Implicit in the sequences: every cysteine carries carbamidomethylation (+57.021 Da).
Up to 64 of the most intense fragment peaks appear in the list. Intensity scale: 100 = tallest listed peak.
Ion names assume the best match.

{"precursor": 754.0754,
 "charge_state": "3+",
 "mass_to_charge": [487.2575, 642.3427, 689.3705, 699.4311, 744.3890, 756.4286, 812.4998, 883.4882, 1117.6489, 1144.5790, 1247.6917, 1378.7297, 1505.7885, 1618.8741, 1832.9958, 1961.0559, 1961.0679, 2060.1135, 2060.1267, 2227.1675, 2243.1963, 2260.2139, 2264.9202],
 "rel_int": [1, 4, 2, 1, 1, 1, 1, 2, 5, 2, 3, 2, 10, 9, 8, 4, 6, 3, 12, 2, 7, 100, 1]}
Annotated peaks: 487.2575 (y5), 812.4998 (y8), 1117.6489 (y11), 689.3705 (y13^2), 1505.7885 (y14), 1618.8741 (y15), 1832.9958 (y16), 1961.0679 (y17), 2060.1267 (y18), 642.3427 (b5), 883.4882 (b7), 744.3890 (y14-H2O^2), 2260.2139 (precursor)
Top hit: AEVQK(hib)LQMEAPHIIVGTPGR
Est. probability: 0.40

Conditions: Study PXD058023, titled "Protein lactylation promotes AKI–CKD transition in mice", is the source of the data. The sample was taken from Mus musculus. The peptides come from proteins digested with trypsin. Instrument of acquisition: timsTOF Pro. Where isotope peaks gave a fragment's charge, it was converted to its singly charged m/z.